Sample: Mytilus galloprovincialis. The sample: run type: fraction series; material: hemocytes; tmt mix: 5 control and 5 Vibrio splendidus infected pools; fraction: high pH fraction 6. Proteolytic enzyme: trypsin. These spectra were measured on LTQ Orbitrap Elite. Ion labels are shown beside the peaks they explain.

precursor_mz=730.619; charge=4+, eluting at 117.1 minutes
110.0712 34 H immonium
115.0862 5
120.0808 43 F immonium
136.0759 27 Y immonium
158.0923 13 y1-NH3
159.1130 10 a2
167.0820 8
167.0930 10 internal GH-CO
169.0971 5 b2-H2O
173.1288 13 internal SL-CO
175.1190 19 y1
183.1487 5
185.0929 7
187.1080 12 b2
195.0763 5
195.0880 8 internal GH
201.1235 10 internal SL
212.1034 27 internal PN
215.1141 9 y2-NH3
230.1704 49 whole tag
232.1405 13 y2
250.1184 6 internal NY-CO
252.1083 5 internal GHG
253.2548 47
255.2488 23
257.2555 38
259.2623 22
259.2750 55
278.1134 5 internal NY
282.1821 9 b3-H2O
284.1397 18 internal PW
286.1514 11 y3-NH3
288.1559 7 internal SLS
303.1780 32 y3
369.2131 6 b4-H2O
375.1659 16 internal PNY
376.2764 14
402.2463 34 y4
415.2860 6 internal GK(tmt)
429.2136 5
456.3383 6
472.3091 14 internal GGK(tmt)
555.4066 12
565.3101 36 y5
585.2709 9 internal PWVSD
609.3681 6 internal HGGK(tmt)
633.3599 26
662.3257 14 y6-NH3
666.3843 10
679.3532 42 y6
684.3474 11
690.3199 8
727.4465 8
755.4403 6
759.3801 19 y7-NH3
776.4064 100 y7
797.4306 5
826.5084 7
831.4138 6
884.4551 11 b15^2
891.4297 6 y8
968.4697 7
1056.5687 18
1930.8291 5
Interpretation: VSLSMGHGGK(tmt)PWVSDFNDPNYVAGR - highly likely, 90%
PTMs: a TMT 6/10/11-plex tag on K10 | Bond coverage: 10 of 24 | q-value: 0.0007 | Protein: Cytosolic nonspecific dipeptidase (MGAL_10B057153, A0A8B6GU63) | Protein positions: 62-86 | Precursor neutral mass: 2918.447 Da